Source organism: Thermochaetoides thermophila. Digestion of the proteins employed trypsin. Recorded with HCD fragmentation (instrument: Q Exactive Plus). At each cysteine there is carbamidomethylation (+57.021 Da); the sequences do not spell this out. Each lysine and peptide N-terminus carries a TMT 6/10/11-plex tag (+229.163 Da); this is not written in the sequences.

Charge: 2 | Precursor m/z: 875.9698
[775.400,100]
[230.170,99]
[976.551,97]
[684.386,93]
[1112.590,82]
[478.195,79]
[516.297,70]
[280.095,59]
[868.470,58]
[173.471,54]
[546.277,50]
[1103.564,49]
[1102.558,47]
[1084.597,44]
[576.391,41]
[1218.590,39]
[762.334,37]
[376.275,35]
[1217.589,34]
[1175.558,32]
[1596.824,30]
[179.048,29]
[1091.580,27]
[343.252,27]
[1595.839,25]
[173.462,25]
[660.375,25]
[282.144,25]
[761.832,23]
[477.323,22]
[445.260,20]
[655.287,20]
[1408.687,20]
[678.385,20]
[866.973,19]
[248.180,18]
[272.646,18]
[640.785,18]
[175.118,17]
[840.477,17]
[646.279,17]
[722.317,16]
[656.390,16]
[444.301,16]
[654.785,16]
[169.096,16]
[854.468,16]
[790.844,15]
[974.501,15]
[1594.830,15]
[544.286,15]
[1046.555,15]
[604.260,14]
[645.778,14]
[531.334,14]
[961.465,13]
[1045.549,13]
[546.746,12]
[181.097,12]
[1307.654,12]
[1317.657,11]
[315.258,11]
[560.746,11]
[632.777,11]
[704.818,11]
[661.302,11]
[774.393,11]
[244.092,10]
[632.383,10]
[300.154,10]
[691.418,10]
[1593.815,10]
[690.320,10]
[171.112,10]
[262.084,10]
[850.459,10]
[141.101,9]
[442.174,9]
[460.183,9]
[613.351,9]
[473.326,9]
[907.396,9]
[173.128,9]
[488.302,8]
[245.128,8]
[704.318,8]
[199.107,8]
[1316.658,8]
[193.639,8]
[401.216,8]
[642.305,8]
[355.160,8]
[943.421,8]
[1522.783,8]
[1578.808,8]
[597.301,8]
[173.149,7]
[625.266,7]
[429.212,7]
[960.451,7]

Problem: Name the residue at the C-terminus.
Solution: It is lysine (K).

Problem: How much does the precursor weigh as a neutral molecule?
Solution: (m/z − 1.00728) × 2 = 1749.925 Da.

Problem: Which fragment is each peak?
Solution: 376.275 = y1, 477.323 = y2, 576.391 = y3, 691.418 = y4, 976.551 = y7, 1091.580 = y8, 1307.654 = y10, 1408.687 = y11, 343.252 = b1, 444.301 = b2, 531.334 = b3, 660.375 = b4, 775.400 = b5, 961.465 = b7, 1175.558 = b9, 315.258 = a1, 632.383 = a4, 866.973 = parent-H2O^2, 230.170 = cleaved tag

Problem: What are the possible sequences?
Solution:
- LTSEN[+0.9840]GEVDVTK (90%)

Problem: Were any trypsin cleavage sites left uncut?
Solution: Count: 0.